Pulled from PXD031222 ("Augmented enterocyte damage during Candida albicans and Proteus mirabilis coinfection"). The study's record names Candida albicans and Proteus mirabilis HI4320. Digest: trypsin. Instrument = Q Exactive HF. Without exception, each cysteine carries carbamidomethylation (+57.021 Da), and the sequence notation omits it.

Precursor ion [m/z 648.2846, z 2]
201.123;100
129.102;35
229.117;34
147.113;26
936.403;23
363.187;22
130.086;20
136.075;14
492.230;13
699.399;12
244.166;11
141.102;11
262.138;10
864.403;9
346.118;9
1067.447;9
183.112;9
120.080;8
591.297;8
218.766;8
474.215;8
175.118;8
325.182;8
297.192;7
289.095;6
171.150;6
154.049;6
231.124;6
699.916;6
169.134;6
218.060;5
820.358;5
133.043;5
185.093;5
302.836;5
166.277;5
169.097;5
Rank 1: DLMGCQVETDK
Estimated probability: 0.99
Also possible: none
Chemical formula: C51H86N14O21S2
Theoretical neutral mass: 1294.5533 Da
Precursor mass error: +1.0 ppm
Matched intensity: 68%
Bond coverage: 7 of 10
Observed mass: 1294.555 Da
Fragment ions:
201.123;100 a2
129.102;35 y1-H2O
229.117;34 b2
147.113;26 y1
936.403;23 y8
363.187;22 y3
130.086;20 y1-NH3
136.075;14 ?
492.230;13 y4
699.399;12 ?
244.166;11 ?
141.102;11 ?
262.138;10 y2
864.403;9 ?
346.118;9 internal GCQ
1067.447;9 y9
183.112;9 ?
120.080;8 ?
591.297;8 y5
218.766;8 ?
474.215;8 y4-H2O
175.118;8 ?
325.182;8 ?
297.192;7 ?
289.095;6 internal CQ
171.150;6 ?
154.049;6 ?
231.124;6 ?
699.916;6 ?
169.134;6 ?
218.060;5 internal GC
820.358;5 ?
133.043;5 imm C(cam)
185.093;5 ?
302.836;5 ?
166.277;5 ?
169.097;5 ?